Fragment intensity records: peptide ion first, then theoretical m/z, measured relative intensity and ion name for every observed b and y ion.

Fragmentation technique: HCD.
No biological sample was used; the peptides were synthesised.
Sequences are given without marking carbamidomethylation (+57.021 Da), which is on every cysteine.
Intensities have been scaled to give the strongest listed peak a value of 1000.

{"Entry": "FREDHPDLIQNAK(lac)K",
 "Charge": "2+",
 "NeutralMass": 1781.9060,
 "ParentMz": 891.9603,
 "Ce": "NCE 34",
 "peaks": [[1251.61,96,"b10"],[1123.55,116,"b9"],[1098.62,206,"y9"],[1010.47,91,"b8"],[897.38,377,"b7"],[685.31,467,"b5"],[683.33,94,"b11++"],[660.37,126,"y5"],[626.31,216,"b10++"],[562.28,101,"b9++"],[548.25,1000,"b4"],[532.31,205,"y4"],[449.20,290,"b7++"],[418.27,142,"y3"],[347.23,552,"y2"],[304.18,81,"b2"],[147.11,152,"y1"]]}

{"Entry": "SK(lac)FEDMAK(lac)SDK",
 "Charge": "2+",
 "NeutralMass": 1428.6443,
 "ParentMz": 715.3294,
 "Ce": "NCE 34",
 "peaks": [[1142.50,1000,"y9"],[995.43,317,"y8"],[866.39,334,"y7"],[751.37,247,"y6"],[620.32,191,"y5"],[564.27,30,"b4"],[549.29,321,"y4"],[435.22,210,"b3"],[376.19,22,"y6++"],[349.17,298,"y3"],[288.16,856,"b2"],[262.14,78,"y2"],[147.11,88,"y1"]]}

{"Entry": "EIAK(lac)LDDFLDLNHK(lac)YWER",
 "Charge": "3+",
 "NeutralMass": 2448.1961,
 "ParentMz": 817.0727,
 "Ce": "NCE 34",
 "peaks": [[1445.72,71,"y10"],[1332.63,152,"y9"],[1217.61,165,"y8"],[990.48,181,"y6"],[980.49,77,"b15++"],[968.47,97,"y14++"],[898.96,713,"b14++"],[853.42,97,"y5"],[796.90,72,"y11++"],[723.36,71,"y10++"],[653.30,152,"y4"],[609.31,62,"y8++"],[490.24,102,"y3"],[314.17,92,"b3"],[304.16,75,"y2"],[243.13,1000,"b2"],[175.12,419,"y1"]]}

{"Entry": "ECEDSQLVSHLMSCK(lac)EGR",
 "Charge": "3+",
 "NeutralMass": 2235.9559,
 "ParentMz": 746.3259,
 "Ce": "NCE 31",
 "peaks": [[1876.79,29,"b15"],[1516.64,196,"b13"],[1185.48,27,"b10"],[1048.43,69,"b9"],[808.90,126,"y13++"],[744.87,334,"y12++"],[638.79,54,"y10++"],[621.18,42,"b5"],[404.68,160,"y6++"],[361.18,887,"y3"],[232.14,822,"y2"],[181.10,322,"y3++"],[175.12,1000,"y1"]]}

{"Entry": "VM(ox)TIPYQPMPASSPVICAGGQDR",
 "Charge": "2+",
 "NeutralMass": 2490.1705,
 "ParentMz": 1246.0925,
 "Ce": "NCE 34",
 "peaks": [[348.16,714,"b3"],[247.11,758,"b2"],[175.12,1000,"y1"]]}

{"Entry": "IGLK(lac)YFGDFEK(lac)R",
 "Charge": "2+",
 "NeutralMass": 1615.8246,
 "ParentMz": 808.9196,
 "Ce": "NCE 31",
 "peaks": [[1503.75,59,"y11"],[1333.64,189,"y9"],[1133.53,1000,"y8"],[970.46,800,"y7"],[851.47,15,"b7"],[823.39,546,"y6"],[794.44,14,"b6"],[766.37,94,"y5"],[667.32,6,"y9++"],[651.35,421,"y4"],[647.38,11,"b5"],[567.27,7,"y8++"],[484.31,200,"b4"],[426.24,14,"b7++"],[375.24,123,"y2"],[284.20,26,"b3"],[175.12,203,"y1"],[171.11,214,"b2"]]}